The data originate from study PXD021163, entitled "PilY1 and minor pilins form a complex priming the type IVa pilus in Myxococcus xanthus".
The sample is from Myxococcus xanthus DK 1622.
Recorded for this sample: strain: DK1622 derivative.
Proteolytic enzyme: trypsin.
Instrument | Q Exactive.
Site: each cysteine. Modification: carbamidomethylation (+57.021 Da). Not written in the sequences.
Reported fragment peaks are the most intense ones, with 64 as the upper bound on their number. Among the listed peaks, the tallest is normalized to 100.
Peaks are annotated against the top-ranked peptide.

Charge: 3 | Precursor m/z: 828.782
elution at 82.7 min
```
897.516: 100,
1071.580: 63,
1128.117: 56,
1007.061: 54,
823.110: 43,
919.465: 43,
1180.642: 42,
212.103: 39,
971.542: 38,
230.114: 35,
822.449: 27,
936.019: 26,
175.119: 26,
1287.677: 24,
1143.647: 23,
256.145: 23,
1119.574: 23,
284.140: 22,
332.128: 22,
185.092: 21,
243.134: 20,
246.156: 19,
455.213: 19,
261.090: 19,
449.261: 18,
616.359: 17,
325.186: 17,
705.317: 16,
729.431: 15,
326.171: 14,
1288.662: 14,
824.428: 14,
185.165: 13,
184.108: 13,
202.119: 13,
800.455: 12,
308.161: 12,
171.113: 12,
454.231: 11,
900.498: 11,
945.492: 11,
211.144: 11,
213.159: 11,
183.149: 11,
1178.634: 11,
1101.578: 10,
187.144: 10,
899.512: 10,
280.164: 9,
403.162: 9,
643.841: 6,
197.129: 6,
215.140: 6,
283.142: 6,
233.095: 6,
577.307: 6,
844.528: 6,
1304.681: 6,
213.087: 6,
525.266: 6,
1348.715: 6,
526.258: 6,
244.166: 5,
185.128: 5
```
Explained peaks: 175.119 y1 +R, 246.156 y2 +A, 729.431 y6, 800.455 y7 +A, 897.516 y8 +P, 449.261 y8++, 1180.642 y10 +PW, 1348.715 y12 +PA, 822.449 y15++ +PPT, 900.498 y16++ +R, 936.019 y17++ +A, 971.542 y18++ +A, 1007.061 y19++ +A, 1071.580 y20++ +E, 1128.117 y21++ +L, 1178.634 y22++ +T, 230.114 b2 +QT, 1304.681 b13, 212.103 b2-H2O, 213.087 b2-NH3, 325.186 b3-H2O, 326.171 b3-NH3, 454.231 b4-H2O, 455.213 b4-NH3, 525.266 b5-H2O, 526.258 b5-NH3, 824.428 b8-NH3, 1119.574 b11-NH3, 1287.677 b13-NH3, 643.841 b13-H2O++, 202.119 a2, 823.110 prec-NH3+++, 185.128 int AL, 187.144 int TL-CO, 197.129 int TL-H2O, 215.140 int TL, 243.134 int LE, 256.145 int PW-CO, 284.140 int PW
Top candidate: QTLEAAARPPTPAPWPALLQEAR
Confidence: 99%
Modifications: none
Theoretical neutral mass: 2483.3285 Da
Matched intensity: 73%
Bonds covered: 15 of 22
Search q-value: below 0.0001
Protein's organism: Myxococcus xanthus
Observed mass: 2483.324 Da
Stretches of unproven order: P9-T11, P12-A13, P14-W15, L18-E21